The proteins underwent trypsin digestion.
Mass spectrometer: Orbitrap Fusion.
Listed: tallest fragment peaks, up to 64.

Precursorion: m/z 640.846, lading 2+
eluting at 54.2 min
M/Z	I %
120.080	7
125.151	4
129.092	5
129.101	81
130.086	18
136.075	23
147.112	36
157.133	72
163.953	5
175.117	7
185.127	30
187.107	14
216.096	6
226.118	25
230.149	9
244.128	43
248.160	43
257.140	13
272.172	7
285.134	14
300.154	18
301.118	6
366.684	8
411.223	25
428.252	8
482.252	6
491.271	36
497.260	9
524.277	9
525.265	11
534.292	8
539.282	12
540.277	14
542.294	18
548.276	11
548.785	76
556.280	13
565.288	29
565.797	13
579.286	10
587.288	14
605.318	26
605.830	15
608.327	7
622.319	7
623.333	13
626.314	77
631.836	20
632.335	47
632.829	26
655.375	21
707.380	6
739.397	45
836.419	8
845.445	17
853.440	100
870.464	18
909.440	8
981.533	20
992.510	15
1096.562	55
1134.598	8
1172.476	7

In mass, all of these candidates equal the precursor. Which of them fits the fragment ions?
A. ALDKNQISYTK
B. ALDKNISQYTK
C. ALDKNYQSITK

Result: B, ALDKNISQYTK. b and y ions with a match: 16 for A, 18 for B and 14 for C.

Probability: 0.99
Interpreted peaks: y7 = 853.440; y1-H2O = 129.101; y5 = 626.314; y9++ = 548.785; a2 = 157.133; y9 = 1096.562; parent-NH3++ = 632.335; y6 = 739.397; y2 = 248.160; int DK = 244.128; y8++ = 491.271; y1 = 147.112; b2 = 185.127; y10++ = 605.318; y3 = 411.223; imm(Y) = 136.075; b6 = 655.375; y8 = 981.533; parent-H2O++ = 631.836; b5 = 542.294; b3 = 300.154; y1-NH3 = 130.086; b8 = 870.464; y9-NH3++ = 540.277; y4 = 539.282; b5-NH3 = 525.265; y2-H2O = 230.149; b5-H2O = 524.277; y7-NH3 = 836.419; b4 = 428.252; int SQ = 216.096